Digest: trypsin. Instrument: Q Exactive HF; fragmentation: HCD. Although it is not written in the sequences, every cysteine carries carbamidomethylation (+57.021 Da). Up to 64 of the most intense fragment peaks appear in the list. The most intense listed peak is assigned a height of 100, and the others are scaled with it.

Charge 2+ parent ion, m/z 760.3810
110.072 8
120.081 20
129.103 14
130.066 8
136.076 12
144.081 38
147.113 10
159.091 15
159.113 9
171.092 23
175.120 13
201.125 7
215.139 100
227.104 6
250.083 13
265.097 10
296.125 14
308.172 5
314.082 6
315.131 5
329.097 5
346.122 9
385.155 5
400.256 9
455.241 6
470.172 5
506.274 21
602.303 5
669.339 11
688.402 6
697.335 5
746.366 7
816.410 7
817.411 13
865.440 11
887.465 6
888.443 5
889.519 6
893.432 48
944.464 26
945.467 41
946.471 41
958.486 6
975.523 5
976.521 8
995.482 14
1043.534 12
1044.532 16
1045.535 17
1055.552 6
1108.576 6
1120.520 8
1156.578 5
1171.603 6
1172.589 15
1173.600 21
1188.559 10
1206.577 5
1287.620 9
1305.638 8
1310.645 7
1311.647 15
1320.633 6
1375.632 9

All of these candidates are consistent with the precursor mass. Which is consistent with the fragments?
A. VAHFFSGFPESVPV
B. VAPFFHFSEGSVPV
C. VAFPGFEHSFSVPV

Option A, VAHFFSGFPESVPV. b and y ions matched: 8 for A, 3 for B and 3 for C.

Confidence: 99%
Ions assigned:
* 110.072 = H immonium
* 120.081 = F immonium
* 215.139 = y2
* 308.172 = b3
* 455.241 = b4
* 602.303 = b5
* 746.366 = b7
* 865.440 = a8
* 893.432 = b8
* 1188.559 = b11-H2O
* 1206.577 = b11
* 1287.620 = b12-H2O
* 1305.638 = b12